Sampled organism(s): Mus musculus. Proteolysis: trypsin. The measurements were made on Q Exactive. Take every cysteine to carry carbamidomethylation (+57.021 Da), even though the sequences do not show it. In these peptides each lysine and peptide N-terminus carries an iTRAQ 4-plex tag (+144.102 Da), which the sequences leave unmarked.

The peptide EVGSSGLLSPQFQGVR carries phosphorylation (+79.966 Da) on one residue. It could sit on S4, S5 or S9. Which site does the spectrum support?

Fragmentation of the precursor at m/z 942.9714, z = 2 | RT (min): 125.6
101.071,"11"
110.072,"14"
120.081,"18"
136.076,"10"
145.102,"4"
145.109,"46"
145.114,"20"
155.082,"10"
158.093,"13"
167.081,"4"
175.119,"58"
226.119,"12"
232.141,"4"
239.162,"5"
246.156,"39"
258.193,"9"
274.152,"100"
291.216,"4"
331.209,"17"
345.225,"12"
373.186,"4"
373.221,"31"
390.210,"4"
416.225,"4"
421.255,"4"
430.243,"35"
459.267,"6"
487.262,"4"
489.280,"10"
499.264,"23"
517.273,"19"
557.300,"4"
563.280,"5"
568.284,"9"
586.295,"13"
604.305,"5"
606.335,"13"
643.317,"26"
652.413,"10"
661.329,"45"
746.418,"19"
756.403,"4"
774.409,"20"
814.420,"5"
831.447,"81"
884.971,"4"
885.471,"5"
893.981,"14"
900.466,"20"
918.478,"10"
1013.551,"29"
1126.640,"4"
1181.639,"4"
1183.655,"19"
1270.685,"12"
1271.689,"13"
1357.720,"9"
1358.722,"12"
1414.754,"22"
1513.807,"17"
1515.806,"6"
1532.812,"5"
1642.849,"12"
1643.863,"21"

Judged by b5 at 604.305, b6 at 661.329 and b7 at 774.409, the fit is to S9 and not to S5. b4 at 517.273, b6 at 661.329 and b7 at 774.409 will fit S9 but will not fit S4. Modified at S9: EVGSSGLLS[Phospho]PQFQGVR.

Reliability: 99%
Assignments: 101.071 is Q immonium; 120.081 is F immonium; 145.109 is cleaved tag; 158.093 is y1-NH3; 175.119 is y1; 226.119 is internal PQ; 246.156 is a1; 274.152 is b1; 331.209 is y3; 345.225 is a2; 373.186 is internal PQF; 373.221 is b2; 430.243 is b3; 459.267 is y4; 489.280 is a4; 499.264 is b4-H2O; 517.273 is b4; 586.295 is b5-H2O; 604.305 is b5; 606.335 is y5; 643.317 is b6-H2O; 661.329 is b6; 746.418 is a7; 756.403 is b7-H2O; 774.409 is b7; 814.420 is y7-NH3; 831.447 is y7; 893.981 is precursor-H3PO4 2+; 900.466 is y8-H3PO4; 1013.551 is y9-H3PO4; 1126.640 is y10-H3PO4; 1183.655 is y11-H3PO4; 1270.685 is y12-H3PO4; 1271.689 is y12-H3PO4 isotope; 1357.720 is y13-H3PO4; 1358.722 is y13-H3PO4 isotope; 1414.754 is y14-H3PO4; 1513.807 is y15-H3PO4